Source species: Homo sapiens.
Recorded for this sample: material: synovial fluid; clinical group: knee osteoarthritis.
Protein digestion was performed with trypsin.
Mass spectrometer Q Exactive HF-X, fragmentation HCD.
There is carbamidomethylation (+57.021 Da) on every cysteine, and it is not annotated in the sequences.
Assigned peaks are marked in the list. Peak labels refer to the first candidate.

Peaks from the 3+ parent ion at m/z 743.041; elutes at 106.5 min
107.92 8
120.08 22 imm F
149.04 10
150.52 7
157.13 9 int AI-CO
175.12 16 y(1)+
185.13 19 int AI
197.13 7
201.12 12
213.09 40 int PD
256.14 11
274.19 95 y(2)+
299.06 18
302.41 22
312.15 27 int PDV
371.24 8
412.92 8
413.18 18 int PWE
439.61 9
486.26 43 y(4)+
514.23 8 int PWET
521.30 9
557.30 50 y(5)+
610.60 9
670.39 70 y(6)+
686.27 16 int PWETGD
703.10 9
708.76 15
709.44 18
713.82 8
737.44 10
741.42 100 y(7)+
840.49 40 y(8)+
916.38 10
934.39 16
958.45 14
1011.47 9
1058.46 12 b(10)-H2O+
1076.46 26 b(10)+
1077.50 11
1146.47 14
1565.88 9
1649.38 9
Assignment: AAPWETGDTFPDVVAIAPDVR
Estimated probability: 90%
Mods: none | Molecular formula: C101H151N25O32 | Calculated mass: 2226.0957 Da | Share of listed intensity explained: 68% | Protein: N-acetylmuramoyl-L-alanine amidase (PGLYRP2, Q96PD5) | Neutral mass: 2226.101 Da